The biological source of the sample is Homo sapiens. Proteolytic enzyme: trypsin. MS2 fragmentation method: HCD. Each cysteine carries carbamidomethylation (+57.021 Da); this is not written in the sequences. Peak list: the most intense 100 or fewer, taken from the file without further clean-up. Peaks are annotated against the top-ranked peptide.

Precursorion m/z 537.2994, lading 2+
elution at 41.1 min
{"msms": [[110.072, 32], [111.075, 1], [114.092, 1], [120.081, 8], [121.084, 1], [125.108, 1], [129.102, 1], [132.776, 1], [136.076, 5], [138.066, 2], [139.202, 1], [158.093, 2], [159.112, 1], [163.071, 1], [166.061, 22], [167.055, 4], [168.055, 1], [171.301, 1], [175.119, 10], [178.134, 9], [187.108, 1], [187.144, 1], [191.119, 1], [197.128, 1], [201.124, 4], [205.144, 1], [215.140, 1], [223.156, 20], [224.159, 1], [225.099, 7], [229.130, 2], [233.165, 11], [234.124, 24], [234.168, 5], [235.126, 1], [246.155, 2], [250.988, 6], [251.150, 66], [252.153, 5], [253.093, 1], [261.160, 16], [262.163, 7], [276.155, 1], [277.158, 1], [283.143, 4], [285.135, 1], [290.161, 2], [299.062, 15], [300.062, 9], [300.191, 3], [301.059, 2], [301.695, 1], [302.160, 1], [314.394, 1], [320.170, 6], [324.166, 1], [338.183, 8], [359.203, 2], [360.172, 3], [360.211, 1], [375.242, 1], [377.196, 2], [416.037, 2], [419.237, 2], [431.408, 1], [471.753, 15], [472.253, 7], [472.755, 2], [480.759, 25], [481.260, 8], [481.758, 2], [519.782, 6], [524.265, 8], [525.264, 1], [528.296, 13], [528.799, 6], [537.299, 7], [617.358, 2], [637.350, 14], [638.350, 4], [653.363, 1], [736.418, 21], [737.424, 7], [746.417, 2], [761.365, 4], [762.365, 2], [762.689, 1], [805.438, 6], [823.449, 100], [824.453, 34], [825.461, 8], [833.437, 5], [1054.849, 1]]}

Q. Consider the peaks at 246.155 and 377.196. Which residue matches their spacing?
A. The step is 131.041; methionine (M) has residue mass 131.040 and matches it.

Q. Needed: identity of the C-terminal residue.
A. Arginine, symbol R.

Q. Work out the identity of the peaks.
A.
y1 +R: 175.119
y2 +A: 246.155
y3 +M: 377.196
y4 +F: 524.265
y5 +L: 637.350
y6 +V: 736.418
y7 +S: 823.449
y8++ +H: 480.759
b2 +LH: 251.150
b3 +S: 338.183
y1-NH3: 158.093
y2-NH3: 229.130
y3-NH3: 360.172
y7-H2O: 805.438
y8-H2O++: 471.753
b3-H2O: 320.170
b4-H2O: 419.237
a2: 223.156
p-H2O++: 528.296
p++: 537.299
int(SV-CO): 159.112
int(SV): 187.108
int(HS): 225.099
int(LF-CO): 233.165
int(LF): 261.160
int(SVL): 300.191
int(HSV): 324.166
imm H: 110.072
imm F: 120.081
imm H M+1: 111.075
imm F M+1: 121.084
a2 M+1: 224.159
b2 M+1: 252.153
y8-H2O++ M+1: 472.253
y8-H2O++ M+2: 472.755
y8++ M+1: 481.260
y8++ M+2: 481.758
y4 M+1: 525.264
p-H2O++ M+1: 528.799
y5 M+1: 638.350
y6 M+1: 737.424
y7 M+1: 824.453
y7 M+2: 825.461

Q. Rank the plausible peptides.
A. LHSVLFMAR
Probability correct: 0.99

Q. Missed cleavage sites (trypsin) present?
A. Zero missed sites.

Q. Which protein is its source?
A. Conserved oligomeric Golgi complex subunit 1 (COG1, Q8WTW3), residues 608 to 616.